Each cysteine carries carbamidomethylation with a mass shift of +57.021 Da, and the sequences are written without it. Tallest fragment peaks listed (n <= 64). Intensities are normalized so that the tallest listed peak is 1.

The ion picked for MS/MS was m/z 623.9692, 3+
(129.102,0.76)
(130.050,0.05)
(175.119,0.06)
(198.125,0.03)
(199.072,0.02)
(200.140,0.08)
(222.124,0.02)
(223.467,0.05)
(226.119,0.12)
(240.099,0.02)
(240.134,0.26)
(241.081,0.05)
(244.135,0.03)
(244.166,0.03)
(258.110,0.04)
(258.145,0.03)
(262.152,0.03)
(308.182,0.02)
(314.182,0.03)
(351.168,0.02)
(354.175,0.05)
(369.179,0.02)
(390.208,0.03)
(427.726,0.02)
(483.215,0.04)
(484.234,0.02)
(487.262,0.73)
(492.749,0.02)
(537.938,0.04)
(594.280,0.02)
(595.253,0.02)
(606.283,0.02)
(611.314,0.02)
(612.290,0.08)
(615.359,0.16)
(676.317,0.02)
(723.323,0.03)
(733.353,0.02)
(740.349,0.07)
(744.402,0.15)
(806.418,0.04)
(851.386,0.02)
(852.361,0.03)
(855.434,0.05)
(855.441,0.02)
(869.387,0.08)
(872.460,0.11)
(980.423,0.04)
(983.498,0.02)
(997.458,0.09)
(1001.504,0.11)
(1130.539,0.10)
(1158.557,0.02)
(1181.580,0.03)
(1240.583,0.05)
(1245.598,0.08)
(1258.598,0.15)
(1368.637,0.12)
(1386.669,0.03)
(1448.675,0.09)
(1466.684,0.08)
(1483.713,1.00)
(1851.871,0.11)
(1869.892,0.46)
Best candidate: (ac)-SEKPQQEEQEKPQSR
Match confidence: high
Molecular formula: C76H124N24O31
Theoretical neutral mass: 1868.8864 Da
Mass error: -0.4 ppm
Backbone bonds with an ion: 14 of 14
Matched peaks:
(129.102,0.76) [n/a]
(130.050,0.05) [b1]
(175.119,0.06) [y1]
(198.125,0.03) [int PQ-CO]
(199.072,0.02) [n/a]
(200.140,0.08) [n/a]
(222.124,0.02) [n/a]
(223.467,0.05) [n/a]
(226.119,0.12) [int PQ]
(240.099,0.02) [int QE-H2O]
(240.134,0.26) [int EK-H2O]
(241.081,0.05) [b2-H2O]
(244.135,0.03) [y4++]
(244.166,0.03) [n/a]
(258.110,0.04) [int QE]
(258.145,0.03) [int EK]
(262.152,0.03) [y2]
(308.182,0.02) [y5++]
(314.182,0.03) [n/a]
(351.168,0.02) [n/a]
(354.175,0.05) [int PQQ]
(369.179,0.02) [b3-H2O]
(390.208,0.03) [y3]
(427.726,0.02) [y7-H2O++]
(483.215,0.04) [n/a]
(484.234,0.02) [b4]
(487.262,0.73) [y4]
(492.749,0.02) [y8-NH3++]
(537.938,0.04) [y13+++]
(594.280,0.02) [b5-H2O]
(595.253,0.02) [n/a]
(606.283,0.02) [n/a]
(611.314,0.02) [n/a]
(612.290,0.08) [b5]
(615.359,0.16) [y5]
(676.317,0.02) [n/a]
(723.323,0.03) [b6-NH3]
(733.353,0.02) [y12-H2O++]
(740.349,0.07) [b6]
(744.402,0.15) [y6]
(806.418,0.04) [y13++]
(851.386,0.02) [b7-H2O]
(852.361,0.03) [b7-NH3]
(855.434,0.05) [y7-NH3]
(855.441,0.02) [n/a]
(869.387,0.08) [b7]
(872.460,0.11) [y7]
(980.423,0.04) [b8-H2O]
(983.498,0.02) [y8-H2O]
(997.458,0.09) [n/a]
(1001.504,0.11) [y8]
(1130.539,0.10) [y9]
(1158.557,0.02) [n/a]
(1181.580,0.03) [n/a]
(1240.583,0.05) [y10-H2O]
(1245.598,0.08) [n/a]
(1258.598,0.15) [y10]
(1368.637,0.12) [y11-H2O]
(1386.669,0.03) [y11]
(1448.675,0.09) [n/a]
(1466.684,0.08) [y12-NH3]
(1483.713,1.00) [y12]
(1851.871,0.11) [n/a]
(1869.892,0.46) [precursor]

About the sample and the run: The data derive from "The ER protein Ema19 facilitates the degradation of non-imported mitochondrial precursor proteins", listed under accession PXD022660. Species in the dataset: Chlamydomonas reinhardtii and Saccharomyces cerevisiae. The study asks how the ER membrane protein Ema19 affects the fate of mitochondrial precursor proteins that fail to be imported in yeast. Sample details: material: cell lysate; medium: full medium with 2% glucose; extract: GFP-Trap co-immunoprecipitation, on-bead tryptic digest. enzyme=trypsin. The measurements were made on Q Exactive HF. Fragment m/z values are singly charged equivalents where a charge could be assigned, and as recorded otherwise.